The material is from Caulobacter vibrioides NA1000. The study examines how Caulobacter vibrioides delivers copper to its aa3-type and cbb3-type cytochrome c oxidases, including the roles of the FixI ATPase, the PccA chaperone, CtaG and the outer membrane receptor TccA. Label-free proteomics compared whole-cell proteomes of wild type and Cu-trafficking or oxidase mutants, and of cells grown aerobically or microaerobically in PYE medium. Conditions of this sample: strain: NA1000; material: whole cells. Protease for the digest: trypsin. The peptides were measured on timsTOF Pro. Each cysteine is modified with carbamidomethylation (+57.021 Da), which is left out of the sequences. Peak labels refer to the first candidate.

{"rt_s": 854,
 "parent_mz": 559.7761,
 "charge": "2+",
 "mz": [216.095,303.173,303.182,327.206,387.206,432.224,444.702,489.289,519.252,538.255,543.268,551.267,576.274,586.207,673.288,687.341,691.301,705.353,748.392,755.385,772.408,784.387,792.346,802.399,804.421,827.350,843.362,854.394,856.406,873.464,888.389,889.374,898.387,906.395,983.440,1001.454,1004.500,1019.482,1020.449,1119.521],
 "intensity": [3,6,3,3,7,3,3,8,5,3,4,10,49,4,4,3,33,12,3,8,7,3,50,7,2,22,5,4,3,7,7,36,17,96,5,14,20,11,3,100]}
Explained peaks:
  303.173 y2
  432.224 y3
  519.252 y4
  576.274 y5
  691.301 y6
  792.346 y7
  906.395 y8
  1019.482 y9
  327.206 b3
  543.268 b5
  687.341 b7
  673.288 y6-18
  888.389 y8-18
  889.374 y8-17
  444.702 y8-18^2
  1001.454 y9-18
  551.267 prec-17^2
Candidates, best first:
#1 VLNTDGSEQR: 0.99
Molecular formula: C44H75N15O19 | Theoretical neutral mass: 1117.5364 Da | Error: +1.1 ppm | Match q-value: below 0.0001 | From protein: Rhamnosyl transferase (CCNA_00497, A0A0H3C6Z5) | Position in protein: 137-146 | Protein's organism: Caulobacter vibrioides | Precursor neutral mass: 1117.538 Da